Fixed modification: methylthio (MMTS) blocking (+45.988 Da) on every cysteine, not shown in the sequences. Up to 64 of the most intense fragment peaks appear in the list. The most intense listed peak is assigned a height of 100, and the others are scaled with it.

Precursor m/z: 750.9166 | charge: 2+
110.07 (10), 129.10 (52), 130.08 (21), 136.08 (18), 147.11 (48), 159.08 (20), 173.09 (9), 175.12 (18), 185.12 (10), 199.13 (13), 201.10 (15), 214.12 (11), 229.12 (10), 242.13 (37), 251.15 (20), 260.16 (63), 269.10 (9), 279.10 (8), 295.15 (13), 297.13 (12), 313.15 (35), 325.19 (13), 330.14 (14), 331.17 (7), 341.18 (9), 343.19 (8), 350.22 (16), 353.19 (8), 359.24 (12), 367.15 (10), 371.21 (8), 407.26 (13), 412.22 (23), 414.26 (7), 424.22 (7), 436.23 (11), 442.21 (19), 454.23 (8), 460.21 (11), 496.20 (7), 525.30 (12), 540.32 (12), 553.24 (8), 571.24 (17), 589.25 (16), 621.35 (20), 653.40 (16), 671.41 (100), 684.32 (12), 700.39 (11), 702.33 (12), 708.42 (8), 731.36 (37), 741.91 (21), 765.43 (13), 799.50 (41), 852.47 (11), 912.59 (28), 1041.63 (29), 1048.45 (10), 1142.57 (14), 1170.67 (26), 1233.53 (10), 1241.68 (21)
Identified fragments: 147.11 = y(1) +K, 671.41 = y(6), 799.50 = y(7) +K, 912.59 = y(8) +L, 1041.63 = y(9) +E, 1170.67 = y(10) +E, 621.35 = y(11)++ +A, 700.39 = y(13)++ +GT, 159.08 = b(2) +TG, 331.17 = b(4) +TA, 460.21 = b(5) +E, 589.25 = b(6) +E, 702.33 = b(7) +L, 1142.57 = b(11), 653.40 = y(6)-H2O, 313.15 = b(4)-H2O, 571.24 = b(6)-H2O, 684.32 = b(7)-H2O, 741.91 = p-H2O++, 173.09 = internal-TA, 412.22 = internal-PSQV, 525.30 = internal-PSQVL
Possible peptides:
#1 TGTAEELKPSQVLK 0.99
Molecular formula: C65H113N17O23 | Error: -0.6 ppm | Share of listed intensity explained: 45% | Bonds covered: 10 of 13 | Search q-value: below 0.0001 | Precursor neutral mass: 1499.819 Da | Residues the ladder does not order: P9-Q11, V12-L13

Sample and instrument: Organism: Gallus gallus. Sample conditions: strain: specific-pathogen-free White Leghorn; material: spleen; time: 4 days post-infection. The digestion used trypsin. MS instrument: Q Exactive.